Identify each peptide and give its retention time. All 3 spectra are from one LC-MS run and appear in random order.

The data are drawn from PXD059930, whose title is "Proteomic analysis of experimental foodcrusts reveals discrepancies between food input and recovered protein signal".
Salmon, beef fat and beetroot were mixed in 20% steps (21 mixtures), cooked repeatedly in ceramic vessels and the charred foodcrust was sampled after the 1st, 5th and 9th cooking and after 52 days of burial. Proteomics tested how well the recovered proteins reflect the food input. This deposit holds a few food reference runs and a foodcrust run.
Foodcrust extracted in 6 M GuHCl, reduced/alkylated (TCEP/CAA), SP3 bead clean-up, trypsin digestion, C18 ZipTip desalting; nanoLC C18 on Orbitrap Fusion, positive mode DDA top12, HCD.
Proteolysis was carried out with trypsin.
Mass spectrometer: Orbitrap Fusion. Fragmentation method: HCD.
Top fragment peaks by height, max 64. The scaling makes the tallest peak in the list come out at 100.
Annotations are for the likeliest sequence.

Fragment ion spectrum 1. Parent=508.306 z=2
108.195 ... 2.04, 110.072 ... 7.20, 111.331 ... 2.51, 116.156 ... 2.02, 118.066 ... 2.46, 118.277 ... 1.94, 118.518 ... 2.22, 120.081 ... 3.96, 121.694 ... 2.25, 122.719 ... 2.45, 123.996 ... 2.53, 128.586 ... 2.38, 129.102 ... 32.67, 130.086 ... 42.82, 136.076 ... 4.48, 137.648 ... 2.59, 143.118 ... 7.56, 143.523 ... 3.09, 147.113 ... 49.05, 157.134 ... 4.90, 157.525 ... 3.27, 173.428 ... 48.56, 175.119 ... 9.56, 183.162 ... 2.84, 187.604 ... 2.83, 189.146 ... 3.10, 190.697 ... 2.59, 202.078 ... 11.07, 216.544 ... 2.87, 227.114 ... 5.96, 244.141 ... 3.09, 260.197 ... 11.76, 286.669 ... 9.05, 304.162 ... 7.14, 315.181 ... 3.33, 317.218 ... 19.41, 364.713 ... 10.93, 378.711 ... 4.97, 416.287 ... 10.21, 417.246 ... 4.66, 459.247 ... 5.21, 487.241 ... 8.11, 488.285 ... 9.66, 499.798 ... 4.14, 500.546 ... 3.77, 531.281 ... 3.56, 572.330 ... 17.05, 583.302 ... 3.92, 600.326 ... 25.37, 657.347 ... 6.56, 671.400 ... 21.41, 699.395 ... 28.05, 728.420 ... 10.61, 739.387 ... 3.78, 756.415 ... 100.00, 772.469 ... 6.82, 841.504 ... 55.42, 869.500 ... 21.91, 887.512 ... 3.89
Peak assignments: y1 +K (147.113), y2 +I (260.197), y3 +G (317.218), y4 +V (416.287), y7 +GWL (772.469), b2 +SR (244.141), b4 +GW (487.241), b5 +L (600.326), b6 +V (699.395), b7 +G (756.415), b7++ (378.711), b8 +I (869.500), y1-H2O (129.102), y1-NH3 (130.086), b2-NH3 (227.114), b5-NH3 (583.302), b7-NH3 (739.387), a4 (459.247), a5 (572.330), a6 (671.400), a7 (728.420), a8 (841.504), precursor-NH3++ (499.798)
Leading candidate: SRGWLVGIK
P(correct): 99%
tR = 31.8 min

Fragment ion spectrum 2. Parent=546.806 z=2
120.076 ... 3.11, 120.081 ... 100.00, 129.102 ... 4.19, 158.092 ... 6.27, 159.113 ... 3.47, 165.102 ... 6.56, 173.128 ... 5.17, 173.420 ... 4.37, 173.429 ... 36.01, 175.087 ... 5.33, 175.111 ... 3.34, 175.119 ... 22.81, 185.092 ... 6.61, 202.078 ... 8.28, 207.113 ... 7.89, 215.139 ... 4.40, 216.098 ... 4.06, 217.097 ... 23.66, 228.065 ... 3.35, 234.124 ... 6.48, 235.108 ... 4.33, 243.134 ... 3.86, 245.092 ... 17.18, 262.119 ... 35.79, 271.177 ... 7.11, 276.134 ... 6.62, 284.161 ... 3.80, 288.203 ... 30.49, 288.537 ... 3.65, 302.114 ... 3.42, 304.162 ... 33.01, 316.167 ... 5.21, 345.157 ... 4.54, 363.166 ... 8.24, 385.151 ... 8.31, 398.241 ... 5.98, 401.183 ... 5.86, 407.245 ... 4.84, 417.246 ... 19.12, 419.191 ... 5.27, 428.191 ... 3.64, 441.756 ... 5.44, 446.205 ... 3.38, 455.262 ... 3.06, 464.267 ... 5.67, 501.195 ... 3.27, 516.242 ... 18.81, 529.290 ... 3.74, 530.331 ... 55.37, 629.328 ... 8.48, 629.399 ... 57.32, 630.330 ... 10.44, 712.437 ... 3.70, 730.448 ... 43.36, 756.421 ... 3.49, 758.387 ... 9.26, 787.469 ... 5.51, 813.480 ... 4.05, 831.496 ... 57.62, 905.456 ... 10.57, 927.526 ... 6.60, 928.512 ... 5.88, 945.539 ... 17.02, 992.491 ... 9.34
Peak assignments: y1 +R (175.119), y2 +L (288.203), y3 +E (417.246), y4 +I (530.331), y5 +V (629.399), y6 +T (730.448), y7 +T (831.496), y8 +N (945.539), b2 +FN (262.119), b3 +T (363.166), y1-NH3 (158.092), y2-NH3 (271.177), y6-H2O (712.437), y7-H2O (813.480), y7-H2O++ (407.245), y8-H2O (927.526), y8-NH3 (928.512), y8-H2O++ (464.267), b2-NH3 (245.092), b3-H2O (345.157), b4-H2O (446.205), a2 (234.124), internal IE-CO (215.139), internal NT (216.098), internal IE (243.134), immonium F (120.081)
Leading candidate: FNTTVIELR
P(correct): 99%
tR = 35.7 min

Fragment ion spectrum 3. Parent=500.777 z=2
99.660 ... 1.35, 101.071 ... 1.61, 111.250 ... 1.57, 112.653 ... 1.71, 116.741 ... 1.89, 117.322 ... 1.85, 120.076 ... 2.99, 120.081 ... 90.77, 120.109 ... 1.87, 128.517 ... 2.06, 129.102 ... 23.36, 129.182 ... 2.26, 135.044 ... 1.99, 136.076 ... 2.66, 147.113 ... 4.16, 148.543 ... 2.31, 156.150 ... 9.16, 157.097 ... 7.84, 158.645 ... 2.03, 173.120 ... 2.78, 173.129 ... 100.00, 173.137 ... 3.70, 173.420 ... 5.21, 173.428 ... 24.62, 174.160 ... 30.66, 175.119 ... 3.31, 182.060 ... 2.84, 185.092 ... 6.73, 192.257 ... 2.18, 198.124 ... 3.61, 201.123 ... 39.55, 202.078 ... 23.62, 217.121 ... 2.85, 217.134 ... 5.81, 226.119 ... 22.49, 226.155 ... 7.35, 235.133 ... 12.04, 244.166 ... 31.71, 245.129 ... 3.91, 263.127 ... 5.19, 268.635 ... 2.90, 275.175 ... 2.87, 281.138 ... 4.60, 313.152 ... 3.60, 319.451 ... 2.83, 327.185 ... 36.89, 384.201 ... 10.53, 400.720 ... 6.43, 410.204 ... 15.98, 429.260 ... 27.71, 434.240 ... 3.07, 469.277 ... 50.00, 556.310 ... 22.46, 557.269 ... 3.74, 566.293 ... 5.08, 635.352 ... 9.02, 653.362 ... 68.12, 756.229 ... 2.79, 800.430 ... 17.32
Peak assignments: y1 +K (147.113), y2 +P (244.166), y4 +PQ (469.277), y5 +S (556.310), y6 +P (653.362), y6++ (327.185), y7 +F (800.430), y7++ (400.720), b2 +SL (201.123), y1-H2O (129.102), y2-H2O (226.155), y6-H2O (635.352), a2 (173.129), internal PS-CO (157.097), internal PS (185.092), internal PQ-CO (198.124), internal FP-CO (217.134), internal PQ (226.119), internal FP (245.129), internal SPQ (313.152), internal PSPQ (410.204), immonium Q (101.071), immonium F (120.081)
Leading candidate: SLFPSPQPK
P(correct): 99%
tR = 32.4 min